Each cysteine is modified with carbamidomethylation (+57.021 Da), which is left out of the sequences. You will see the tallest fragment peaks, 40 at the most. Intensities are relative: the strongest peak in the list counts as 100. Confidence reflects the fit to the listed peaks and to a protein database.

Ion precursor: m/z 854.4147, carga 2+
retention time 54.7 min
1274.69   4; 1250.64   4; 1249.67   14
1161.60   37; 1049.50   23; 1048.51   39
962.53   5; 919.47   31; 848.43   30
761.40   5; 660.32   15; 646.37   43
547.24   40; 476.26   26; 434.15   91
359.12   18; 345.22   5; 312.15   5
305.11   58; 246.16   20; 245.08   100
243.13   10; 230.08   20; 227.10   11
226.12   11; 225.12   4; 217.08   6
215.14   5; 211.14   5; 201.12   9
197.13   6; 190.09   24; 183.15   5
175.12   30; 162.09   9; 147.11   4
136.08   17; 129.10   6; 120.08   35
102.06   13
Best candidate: [Acetyl]-FDEILEASDGIMVAR (confident)
Precursor mass error: -2.2 ppm | Bonds covered: 13 of 14 | Organism: Homo sapiens | Observed mass: 1706.815 Da | Order not shown by the fragments: G10-I11
What each peak is: 102.06 = imm E | 120.08 = imm F | 162.09 = a(1) | 175.12 = y(1) | 190.09 = b(1) | 215.14 = int(EI-CO) | 217.08 = int(DE-CO) | 225.12 = int(EI-H2O) | 243.13 = int(EI) | 245.08 = int(DE) | 246.16 = y(2) | 305.11 = b(2) | 345.22 = y(3) | 434.15 = b(3) | 476.26 = y(4) | 547.24 = b(4) | 646.37 = y(6) | 660.32 = b(5) | 761.40 = y(7) | 848.43 = y(8) | 919.47 = y(9) | 1048.51 = y(10) | 1161.60 = y(11) | 1274.69 = y(12)

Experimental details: Organism(s): Homo sapiens. The protein sample was treated with trypsin for digestion. The method of fragmentation was HCD.